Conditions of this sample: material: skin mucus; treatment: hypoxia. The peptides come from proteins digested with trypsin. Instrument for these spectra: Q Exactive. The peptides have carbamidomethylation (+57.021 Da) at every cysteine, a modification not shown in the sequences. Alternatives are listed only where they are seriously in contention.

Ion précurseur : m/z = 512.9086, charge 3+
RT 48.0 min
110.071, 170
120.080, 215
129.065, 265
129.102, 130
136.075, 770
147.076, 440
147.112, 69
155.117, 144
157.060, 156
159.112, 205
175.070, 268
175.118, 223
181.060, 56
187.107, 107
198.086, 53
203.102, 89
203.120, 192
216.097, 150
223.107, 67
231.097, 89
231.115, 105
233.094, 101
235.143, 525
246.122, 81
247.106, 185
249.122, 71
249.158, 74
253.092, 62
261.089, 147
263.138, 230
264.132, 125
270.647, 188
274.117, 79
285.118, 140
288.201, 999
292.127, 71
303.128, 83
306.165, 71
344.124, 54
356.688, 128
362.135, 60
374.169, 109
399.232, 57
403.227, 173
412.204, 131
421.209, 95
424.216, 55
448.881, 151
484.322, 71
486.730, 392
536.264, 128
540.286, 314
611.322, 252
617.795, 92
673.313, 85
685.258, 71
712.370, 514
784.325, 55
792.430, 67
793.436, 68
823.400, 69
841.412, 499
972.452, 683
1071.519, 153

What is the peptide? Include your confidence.
SSQYVMETAHDLR
Match probability: 99%

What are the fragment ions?
288.201 y(2), 136.075 Y immonium, 972.452 y(8), 235.143 YV-CO internal, 712.370 y(6), 841.412 y(7), 147.076 a(2), 486.730 y(8)++, 540.286 y(4), 175.070 b(2), 611.322 y(5), 263.138 YV internal, 175.118 y(1), 203.120 VM-CO internal, 270.647 y(4)++, 403.227 y(3), 110.071 H immonium, 157.060 b(2)-H2O, 1071.519 y(9), 216.097 SQ internal, 261.089 ME internal, 285.118 b(3)-H2O, 412.204 y(7)-H2O++, 536.264 y(9)++, 356.688 y(6)++, 264.132 QY-CO internal, 231.115 VM internal, 233.094 ME-CO internal, 421.209 y(7)++, 617.795 y(10)++, 231.097 ET internal, 203.102 ET-CO internal, 673.313 y(11)-NH3++, 303.128 b(3), 292.127 QY internal, 306.165 y(5)++, 823.400 y(7)-H2O, 253.092 HD internal, 362.135 MET internal, 344.124 MET-H2O internal, 198.086 SQ-H2O internal

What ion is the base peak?
m/z 288.201 is labelled y(2), which refers to the last 2 residues (LR), charge 1+.

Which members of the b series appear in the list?
b2 and b3.